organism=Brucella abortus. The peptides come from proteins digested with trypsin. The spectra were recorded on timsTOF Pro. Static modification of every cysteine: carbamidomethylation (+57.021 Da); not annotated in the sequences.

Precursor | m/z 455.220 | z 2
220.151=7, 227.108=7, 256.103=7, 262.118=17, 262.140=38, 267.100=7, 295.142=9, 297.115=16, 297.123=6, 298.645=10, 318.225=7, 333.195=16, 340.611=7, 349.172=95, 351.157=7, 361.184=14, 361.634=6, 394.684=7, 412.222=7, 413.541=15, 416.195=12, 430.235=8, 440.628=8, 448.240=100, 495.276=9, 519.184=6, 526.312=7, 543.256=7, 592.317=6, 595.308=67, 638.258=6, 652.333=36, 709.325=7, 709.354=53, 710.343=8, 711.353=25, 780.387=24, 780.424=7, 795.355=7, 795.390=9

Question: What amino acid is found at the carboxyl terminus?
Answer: Lysine [K].

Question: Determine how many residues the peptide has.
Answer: Peptide length = 9 residues.

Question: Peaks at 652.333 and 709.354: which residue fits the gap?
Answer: Difference 57.021, in line with glycine (G) (residue mass 57.021).

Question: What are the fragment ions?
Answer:
262.12: int. GGF
262.14: y2
349.17: y3
361.18: int. GGFV
448.24: y4
543.26: b6-H2O
595.31: y5
652.33: y6
709.35: y7
780.39: y8

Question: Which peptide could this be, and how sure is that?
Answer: EAGGFVSDK
P(correct): 99%

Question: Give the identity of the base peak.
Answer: Peak m/z 448.240 -> y4: the last 4 residues (VSDK), charge 1+.

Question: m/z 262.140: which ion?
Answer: mz=262.140; ion=y2; description=the last 2 residues (DK), charge 1+

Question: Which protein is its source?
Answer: Inositol-1-monophosphatase (BruAb1_1696, Q57BG9), residues 224 to 232.